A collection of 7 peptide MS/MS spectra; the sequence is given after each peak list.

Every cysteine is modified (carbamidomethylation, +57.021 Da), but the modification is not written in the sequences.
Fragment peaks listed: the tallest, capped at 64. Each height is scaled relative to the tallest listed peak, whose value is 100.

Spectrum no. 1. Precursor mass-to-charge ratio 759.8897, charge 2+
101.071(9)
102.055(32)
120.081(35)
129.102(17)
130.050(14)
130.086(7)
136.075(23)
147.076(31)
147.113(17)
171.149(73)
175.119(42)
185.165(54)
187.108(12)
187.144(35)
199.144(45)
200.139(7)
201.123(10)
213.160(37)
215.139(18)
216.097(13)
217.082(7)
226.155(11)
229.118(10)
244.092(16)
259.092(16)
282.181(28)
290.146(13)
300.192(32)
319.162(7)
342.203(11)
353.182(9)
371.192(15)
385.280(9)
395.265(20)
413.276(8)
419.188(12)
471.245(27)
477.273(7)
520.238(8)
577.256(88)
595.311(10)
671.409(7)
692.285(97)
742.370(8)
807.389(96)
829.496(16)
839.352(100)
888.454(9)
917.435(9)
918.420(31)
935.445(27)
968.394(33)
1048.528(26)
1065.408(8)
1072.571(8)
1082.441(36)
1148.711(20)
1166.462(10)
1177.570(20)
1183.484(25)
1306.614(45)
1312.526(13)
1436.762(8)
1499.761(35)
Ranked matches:
- IVEEIQPDYLGDK, very high
Ions assigned: y7 = 807.389; a2 = 185.165; y11 = 1306.614; b2 = 213.160; imm. E = 102.055; y8-NH3 = 918.420; b4 = 471.245; y8 = 935.445; y9 = 1048.528; imm. Y = 136.075; y10 = 1177.570; y1 = 147.113; y1-H2O = 129.102; int EIQ = 371.192; b3 = 342.203; y5 = 595.311; int EIQ-H2O = 353.182; y8-H2O = 917.435; imm. Q = 101.071; y3 = 319.162; y1-NH3 = 130.086

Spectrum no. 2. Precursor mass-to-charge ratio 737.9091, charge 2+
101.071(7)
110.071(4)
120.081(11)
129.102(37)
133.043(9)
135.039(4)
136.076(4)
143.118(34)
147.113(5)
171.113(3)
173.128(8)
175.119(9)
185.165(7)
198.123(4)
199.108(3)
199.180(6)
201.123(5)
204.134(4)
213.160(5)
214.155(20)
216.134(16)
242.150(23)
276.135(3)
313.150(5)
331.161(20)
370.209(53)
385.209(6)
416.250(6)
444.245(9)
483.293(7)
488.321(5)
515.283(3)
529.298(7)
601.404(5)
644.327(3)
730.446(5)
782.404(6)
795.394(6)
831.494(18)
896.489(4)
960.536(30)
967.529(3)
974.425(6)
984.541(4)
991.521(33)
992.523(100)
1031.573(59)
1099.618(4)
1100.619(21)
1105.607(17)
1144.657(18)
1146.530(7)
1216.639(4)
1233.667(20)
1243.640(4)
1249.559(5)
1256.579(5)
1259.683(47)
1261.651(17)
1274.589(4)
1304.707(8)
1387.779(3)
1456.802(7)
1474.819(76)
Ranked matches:
- SKDIAETEISLLR, very high
Ions assigned: p = 1474.819; y9 = 1031.573; y11 = 1259.683; y8 = 960.536; b3 = 331.161; y7 = 831.494; y10 = 1144.657; b2 = 216.134; y1 = 175.119; b4 = 444.245; y7^2 = 416.250; b3-H2O = 313.150; y5 = 601.404; y4 = 488.321; y6 = 730.446; b2-H2O = 198.123; y12 = 1387.779; b5 = 515.283; b6 = 644.327; b2-NH3 = 199.108

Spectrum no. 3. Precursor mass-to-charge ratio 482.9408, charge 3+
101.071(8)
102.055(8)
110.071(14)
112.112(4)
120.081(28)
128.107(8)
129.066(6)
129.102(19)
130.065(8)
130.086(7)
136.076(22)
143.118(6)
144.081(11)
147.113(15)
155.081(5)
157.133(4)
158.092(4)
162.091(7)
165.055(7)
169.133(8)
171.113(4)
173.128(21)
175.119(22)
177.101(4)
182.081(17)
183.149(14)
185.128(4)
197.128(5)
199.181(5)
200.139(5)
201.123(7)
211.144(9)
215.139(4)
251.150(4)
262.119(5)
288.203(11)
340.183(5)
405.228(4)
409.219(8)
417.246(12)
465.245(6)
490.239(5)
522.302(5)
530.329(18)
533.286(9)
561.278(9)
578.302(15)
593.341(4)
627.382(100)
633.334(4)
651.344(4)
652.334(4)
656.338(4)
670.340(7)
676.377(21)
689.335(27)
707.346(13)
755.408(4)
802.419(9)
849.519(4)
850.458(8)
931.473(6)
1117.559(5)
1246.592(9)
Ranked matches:
- EQLHAQLPLELR, very high
Ions assigned: y5 = 627.382; b6-H2O = 689.335; y1 = 175.119; y4 = 530.329; imm. H = 110.071; b6 = 707.346; y3 = 417.246; y2 = 288.203; b5-H2O = 561.278; b7-H2O = 802.419; imm. Q = 101.071; a1 = 102.055; b4-H2O = 490.239; y1-NH3 = 158.092

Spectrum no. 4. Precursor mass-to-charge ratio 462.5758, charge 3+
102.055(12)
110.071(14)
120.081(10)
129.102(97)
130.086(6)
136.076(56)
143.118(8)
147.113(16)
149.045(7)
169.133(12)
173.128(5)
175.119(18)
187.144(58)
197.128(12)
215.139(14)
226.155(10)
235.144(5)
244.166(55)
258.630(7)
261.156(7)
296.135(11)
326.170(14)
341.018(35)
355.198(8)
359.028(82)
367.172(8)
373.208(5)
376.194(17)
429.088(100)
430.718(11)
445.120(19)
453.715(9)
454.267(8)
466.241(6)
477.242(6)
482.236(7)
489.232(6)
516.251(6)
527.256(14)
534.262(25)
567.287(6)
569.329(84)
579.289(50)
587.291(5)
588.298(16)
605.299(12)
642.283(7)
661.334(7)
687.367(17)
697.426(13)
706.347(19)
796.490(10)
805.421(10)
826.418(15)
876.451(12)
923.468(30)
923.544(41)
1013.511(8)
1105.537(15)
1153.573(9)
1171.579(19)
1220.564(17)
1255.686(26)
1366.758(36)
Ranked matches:
- TLASHAVTAGTGGSR, very high
Ions assigned: a2 = 187.144; y6 = 534.262; y8 = 706.347; y13 = 1171.579; y1 = 175.119; y4 = 376.194; imm. H = 110.071; b2 = 215.139; y7 = 605.299; y10 = 876.451; b2-H2O = 197.128; int ASH = 296.135; y9 = 805.421; y13-H2O = 1153.573; int ASHA = 367.172; y11 = 1013.511; b4-H2O = 355.198; y6-H2O^2 = 258.630; y5 = 477.242; y6-H2O = 516.251; b4 = 373.208; y7-H2O = 587.291

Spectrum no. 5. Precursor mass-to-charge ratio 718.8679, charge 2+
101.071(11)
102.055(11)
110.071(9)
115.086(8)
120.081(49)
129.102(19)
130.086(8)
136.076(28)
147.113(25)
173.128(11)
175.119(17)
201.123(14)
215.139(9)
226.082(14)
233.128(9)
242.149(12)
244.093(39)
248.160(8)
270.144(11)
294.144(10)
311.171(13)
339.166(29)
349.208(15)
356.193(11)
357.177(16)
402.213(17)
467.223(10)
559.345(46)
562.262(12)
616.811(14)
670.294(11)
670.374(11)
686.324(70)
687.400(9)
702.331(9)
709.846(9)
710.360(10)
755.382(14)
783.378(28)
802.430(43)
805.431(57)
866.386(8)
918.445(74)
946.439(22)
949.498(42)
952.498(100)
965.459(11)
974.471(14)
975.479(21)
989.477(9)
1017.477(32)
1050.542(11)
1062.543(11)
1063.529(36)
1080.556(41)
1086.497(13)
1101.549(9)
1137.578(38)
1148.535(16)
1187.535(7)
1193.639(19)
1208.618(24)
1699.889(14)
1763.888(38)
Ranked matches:
- ENLQFSTEELVK, high
Ions assigned: y8 = 952.498; y7 = 805.431; imm. F = 120.081; y9 = 1080.556; b2 = 244.093; y9-NH3 = 1063.529; b3-H2O = 339.166; y1 = 147.113; y10 = 1193.639; y1-H2O = 129.102; b3 = 357.177; b2-H2O = 226.082; imm. Q = 101.071; int NLQ = 356.193; a1 = 102.055; y9-H2O = 1062.543; p-NH3^2 = 710.360; b4-H2O = 467.223; y1-NH3 = 130.086

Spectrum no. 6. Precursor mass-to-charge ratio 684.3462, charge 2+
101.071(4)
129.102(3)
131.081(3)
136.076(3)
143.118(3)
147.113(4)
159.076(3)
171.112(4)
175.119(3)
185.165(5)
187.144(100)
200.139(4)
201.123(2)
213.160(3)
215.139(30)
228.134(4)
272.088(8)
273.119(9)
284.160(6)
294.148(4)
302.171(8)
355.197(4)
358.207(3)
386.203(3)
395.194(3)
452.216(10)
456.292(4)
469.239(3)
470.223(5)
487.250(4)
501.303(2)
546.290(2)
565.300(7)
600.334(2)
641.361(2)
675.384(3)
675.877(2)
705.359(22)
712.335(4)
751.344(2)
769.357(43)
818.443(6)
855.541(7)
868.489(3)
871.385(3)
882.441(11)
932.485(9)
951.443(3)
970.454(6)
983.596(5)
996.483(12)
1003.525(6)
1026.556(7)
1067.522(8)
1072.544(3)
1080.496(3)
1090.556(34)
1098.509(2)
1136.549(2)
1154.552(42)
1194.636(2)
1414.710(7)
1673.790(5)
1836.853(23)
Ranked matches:
- VAVQVETAM(ox)FEK, high
Ions assigned: y8 = 970.454; b2 = 171.112; imm. Q = 101.071; y1 = 147.113; a2 = 143.118; y9-H2O = 1080.496; y1-H2O = 129.102; y7 = 871.385; y9 = 1098.509

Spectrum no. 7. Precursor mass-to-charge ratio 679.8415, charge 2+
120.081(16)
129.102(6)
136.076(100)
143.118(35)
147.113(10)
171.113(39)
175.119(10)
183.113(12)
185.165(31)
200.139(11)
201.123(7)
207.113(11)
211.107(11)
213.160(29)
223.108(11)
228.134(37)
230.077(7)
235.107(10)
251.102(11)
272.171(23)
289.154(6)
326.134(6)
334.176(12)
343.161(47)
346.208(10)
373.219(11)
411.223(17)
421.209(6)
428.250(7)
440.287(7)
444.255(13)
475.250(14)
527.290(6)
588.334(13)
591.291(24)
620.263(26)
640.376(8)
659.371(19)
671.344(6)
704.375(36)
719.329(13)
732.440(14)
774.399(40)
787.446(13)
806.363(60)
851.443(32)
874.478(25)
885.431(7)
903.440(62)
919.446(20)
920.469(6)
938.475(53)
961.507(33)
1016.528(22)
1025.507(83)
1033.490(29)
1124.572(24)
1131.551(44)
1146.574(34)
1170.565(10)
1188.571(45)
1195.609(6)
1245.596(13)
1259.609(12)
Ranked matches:
- VAYSSFLM(ox)ATPR, very high
Ions assigned: imm. Y = 136.076; y9 = 1025.507; y8 = 938.475; y10 = 1188.571; b2 = 171.113; y6 = 704.375; a2 = 143.118; y9-CH4SO = 961.507; y7 = 851.443; y8-CH4SO = 874.478; y10-CH4SO = 1124.572; y5 = 591.291; y2 = 272.171; imm. F = 120.081; y7-CH4SO = 787.446; y4 = 444.255; b3 = 334.176; y11 = 1259.609; y3 = 373.219; y10-H2O = 1170.565; y1 = 175.119; y6-CH4SO = 640.376; y11-CH4SO = 1195.609; y8-H2O = 920.469; y5-CH4SO = 527.290; b4 = 421.209

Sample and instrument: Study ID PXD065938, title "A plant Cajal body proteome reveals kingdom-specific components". In terms of species, the sample is from Nicotiana benthamiana. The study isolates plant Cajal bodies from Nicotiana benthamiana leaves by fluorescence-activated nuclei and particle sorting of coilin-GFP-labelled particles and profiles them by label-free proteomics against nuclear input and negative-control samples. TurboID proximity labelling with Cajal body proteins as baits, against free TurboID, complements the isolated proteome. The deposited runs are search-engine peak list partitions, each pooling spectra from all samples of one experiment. Enzymatic digestion was performed using trypsin. Charge deconvolution was applied to those fragments whose charge was readable.